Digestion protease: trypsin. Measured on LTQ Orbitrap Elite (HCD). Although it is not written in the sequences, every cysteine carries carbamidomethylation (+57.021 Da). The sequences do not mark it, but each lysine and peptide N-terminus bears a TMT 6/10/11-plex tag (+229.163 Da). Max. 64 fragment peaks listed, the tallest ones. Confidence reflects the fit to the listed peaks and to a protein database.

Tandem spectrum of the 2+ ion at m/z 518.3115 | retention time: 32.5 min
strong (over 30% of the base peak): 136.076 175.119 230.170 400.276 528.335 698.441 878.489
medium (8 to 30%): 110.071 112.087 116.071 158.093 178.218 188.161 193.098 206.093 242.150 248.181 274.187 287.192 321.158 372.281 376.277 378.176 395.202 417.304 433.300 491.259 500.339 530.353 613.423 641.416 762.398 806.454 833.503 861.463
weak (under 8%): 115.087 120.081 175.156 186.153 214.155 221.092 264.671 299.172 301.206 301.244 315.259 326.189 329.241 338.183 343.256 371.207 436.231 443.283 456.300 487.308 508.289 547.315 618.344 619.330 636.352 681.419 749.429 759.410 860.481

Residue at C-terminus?
R = arginine.

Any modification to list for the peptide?
No, none.

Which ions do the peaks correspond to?
112.087 imm. R-NH3, 136.076 imm. Y, 158.093 y1-NH3, 175.119 y1, 193.098 int(GY-CO), 214.155 int(LQ-CO), 221.092 int(GY), 230.170 whole tag, 242.150 int(LQ), 287.192 b1, 299.172 int(QIG), 321.158 y2-NH3, 338.183 y2, 372.281 a2, 378.176 y3-NH3, 395.202 y3, 400.276 b2, 491.259 y4-NH3, 500.339 a3, 508.289 y4, 528.335 b3, 613.423 a4, 636.352 y5, 641.416 b4, 681.419 b5-NH3, 698.441 b5, 749.429 y6

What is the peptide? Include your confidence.
GLQIGYR [98%]

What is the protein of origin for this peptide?
Nebulin-related-anchoring protein (Nrap, Q80XB4), residues 1557 to 1563; number of other genes with the same peptide: 1.